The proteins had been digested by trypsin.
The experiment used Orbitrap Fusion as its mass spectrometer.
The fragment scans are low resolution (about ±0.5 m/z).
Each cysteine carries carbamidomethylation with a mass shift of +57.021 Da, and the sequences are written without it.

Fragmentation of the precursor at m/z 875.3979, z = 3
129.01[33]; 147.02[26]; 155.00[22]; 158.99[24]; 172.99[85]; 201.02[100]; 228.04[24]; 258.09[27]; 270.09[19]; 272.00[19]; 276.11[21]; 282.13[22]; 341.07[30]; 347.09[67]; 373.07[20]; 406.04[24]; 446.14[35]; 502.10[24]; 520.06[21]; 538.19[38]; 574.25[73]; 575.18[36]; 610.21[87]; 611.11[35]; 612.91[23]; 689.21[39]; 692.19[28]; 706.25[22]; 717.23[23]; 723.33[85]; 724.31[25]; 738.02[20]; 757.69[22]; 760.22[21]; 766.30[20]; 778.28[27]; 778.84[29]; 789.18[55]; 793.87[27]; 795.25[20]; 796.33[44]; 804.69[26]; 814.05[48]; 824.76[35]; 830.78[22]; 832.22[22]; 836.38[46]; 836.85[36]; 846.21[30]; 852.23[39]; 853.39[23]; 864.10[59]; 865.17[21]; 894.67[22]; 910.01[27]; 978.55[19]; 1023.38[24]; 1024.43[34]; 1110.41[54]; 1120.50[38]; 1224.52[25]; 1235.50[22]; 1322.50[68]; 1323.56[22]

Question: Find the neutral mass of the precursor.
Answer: 2623.172 Da, where the mass equals 3 times (m/z − 1.00728).

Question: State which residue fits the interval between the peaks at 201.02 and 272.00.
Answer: It works out to 70.98, which fits alanine (A) (residue mass 71.04).

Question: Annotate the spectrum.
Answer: y1-18 at 129.01, y1 at 147.02, a2 at 172.99, b2 at 201.02, y2-18 at 258.09, b3 at 272.00, y2 at 276.11, b4-18 at 341.07, y3 at 347.09, y4 at 446.14, y6 at 574.25, y6 13C at 575.18, y12^2 at 612.91, y7 at 689.21, b13^2 at 757.69, y8 at 852.23, y8 13C at 853.39, y10 at 1023.38, y11 at 1110.41, y12 at 1224.52, b11-18 at 1235.50

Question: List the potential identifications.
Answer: AEASVDFKFEEFNSGNYDGAVAEK
Est. probability: 0.99

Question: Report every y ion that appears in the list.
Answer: y1, y2, y3, y4, y6, y7, y8, y10, y11 and y12.